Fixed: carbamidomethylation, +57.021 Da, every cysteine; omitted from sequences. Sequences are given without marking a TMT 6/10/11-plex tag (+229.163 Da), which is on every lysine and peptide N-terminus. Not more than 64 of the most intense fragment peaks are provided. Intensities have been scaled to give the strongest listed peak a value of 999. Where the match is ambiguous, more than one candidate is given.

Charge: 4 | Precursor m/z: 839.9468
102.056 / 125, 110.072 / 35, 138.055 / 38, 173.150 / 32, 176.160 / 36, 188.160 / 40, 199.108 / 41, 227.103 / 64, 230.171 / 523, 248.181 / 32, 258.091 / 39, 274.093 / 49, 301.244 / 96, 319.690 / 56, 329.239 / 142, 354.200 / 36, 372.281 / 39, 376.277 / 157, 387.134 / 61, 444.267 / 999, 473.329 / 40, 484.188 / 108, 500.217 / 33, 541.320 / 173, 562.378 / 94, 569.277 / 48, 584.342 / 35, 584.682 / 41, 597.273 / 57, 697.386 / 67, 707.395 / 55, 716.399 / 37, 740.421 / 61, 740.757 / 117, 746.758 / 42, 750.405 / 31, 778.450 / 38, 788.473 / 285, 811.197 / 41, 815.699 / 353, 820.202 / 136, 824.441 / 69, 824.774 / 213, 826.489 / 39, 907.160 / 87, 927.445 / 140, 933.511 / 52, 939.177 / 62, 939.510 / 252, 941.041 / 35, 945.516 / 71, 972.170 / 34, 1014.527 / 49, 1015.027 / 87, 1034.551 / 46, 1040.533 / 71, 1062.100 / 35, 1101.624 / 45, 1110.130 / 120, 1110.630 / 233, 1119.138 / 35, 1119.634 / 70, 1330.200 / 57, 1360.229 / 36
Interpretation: VDPPCELPELEKPERGPS[Phospho]PESVK - fairly high, 90%
Modified residues: phosphorylation on S18
Theoretical neutral mass: 3355.7343 Da
Error: +7.1 ppm
Explained intensity: 56%
Backbone bonds with an ion: 9 of 22
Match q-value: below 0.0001
From protein: Chromosome alignment-maintaining phosphoprotein 1 (Champ1, Q8K327)
Taxon: Mus musculus
Residues whose order the peaks leave open: P4-E6, P8-K12, P13-S18, P19-E20, S21-V22
Assigned peaks:
  444.27 b2
  230.17 intact tag
  788.47 y5
  1110.63 y16-H3PO4++ iso1
  541.32 b3
  376.28 y1
  329.24 b1
  927.45 b6
  102.06 imm E
  1110.13 y16-H3PO4++
  484.19 PPCE internal
  301.24 a1
  562.38 y3
  1040.53 b7
  697.39 y11-H3PO4++
  387.13 PCE internal
  597.27 PPCEL internal
  933.51 b12++
  826.49 PELEK internal
  584.34 y9-H3PO4++
  500.22 PCEL internal

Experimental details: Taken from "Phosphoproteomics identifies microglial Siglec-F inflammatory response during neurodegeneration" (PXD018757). The sample originates from Mus musculus. Phosphoproteomics of mouse models of neurodegeneration (CK-p25, 5XFAD, Tau P301S) in hippocampus and cortex, compared with wild-type or control mice. TMT-multiplexed peptides were enriched for phosphotyrosine, MAPK/CDK substrate motifs or global phosphopeptides. Recorded for this sample: method: TMT labelled, phosphopeptide enrichment, LC-MS/MS. Proteolytic enzyme: trypsin. Fragmented by HCD.